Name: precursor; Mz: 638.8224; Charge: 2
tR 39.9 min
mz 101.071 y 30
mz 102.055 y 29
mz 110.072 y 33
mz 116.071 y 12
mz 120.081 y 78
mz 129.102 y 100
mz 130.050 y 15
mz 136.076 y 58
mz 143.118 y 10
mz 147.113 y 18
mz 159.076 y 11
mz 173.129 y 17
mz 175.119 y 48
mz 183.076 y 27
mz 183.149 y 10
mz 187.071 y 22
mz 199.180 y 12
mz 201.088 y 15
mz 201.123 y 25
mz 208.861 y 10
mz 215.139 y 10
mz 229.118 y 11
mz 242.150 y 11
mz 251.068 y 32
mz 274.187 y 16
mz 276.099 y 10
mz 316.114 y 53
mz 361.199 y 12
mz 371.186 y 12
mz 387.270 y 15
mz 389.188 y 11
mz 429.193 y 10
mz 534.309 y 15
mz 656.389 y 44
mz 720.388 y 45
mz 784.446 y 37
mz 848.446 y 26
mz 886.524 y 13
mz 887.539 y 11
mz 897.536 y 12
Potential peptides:
* [Acetyl]-SADLQWM[Oxidation]IVR: almost certain, 99%
Modifications: acetylation on the N-terminus and oxidation on M7; Theoretical neutral mass: 1275.6282 Da; Precursor mass error: +1.6 ppm; Share of listed intensity explained: 44%; Bonds covered: 9 of 9
Matched peaks:
mz 101.071 y 30 id imm Q
mz 102.055 y 29 id a1
mz 110.072 y 33 id ?
mz 116.071 y 12 id ?
mz 120.081 y 78 id ?
mz 129.102 y 100 id ?
mz 130.050 y 15 id b1
mz 136.076 y 58 id ?
mz 143.118 y 10 id ?
mz 147.113 y 18 id ?
mz 159.076 y 11 id ?
mz 173.129 y 17 id ?
mz 175.119 y 48 id y1
mz 183.076 y 27 id b2-H2O
mz 183.149 y 10 id ?
mz 187.071 y 22 id ?
mz 199.180 y 12 id ?
mz 201.088 y 15 id b2
mz 201.123 y 25 id ?
mz 208.861 y 10 id ?
mz 215.139 y 10 id ?
mz 229.118 y 11 id ?
mz 242.150 y 11 id ?
mz 251.068 y 32 id ?
mz 274.187 y 16 id y2
mz 276.099 y 10 id ?
mz 316.114 y 53 id b3
mz 361.199 y 12 id ?
mz 371.186 y 12 id ?
mz 387.270 y 15 id y3
mz 389.188 y 11 id ?
mz 429.193 y 10 id b4
mz 534.309 y 15 id y4
mz 656.389 y 44 id y5-CH4SO
mz 720.388 y 45 id y5
mz 784.446 y 37 id y6-CH4SO
mz 848.446 y 26 id y6
mz 886.524 y 13 id ?
mz 887.539 y 11 id ?
mz 897.536 y 12 id y7-CH4SO

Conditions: Species: Pocillopora acuta. Conditions of this sample: material: whole larvae (pool of 10); time: planula larva. The enzyme used for digestion was trypsin. How were the spectra acquired? On Q Exactive HF, using HCD.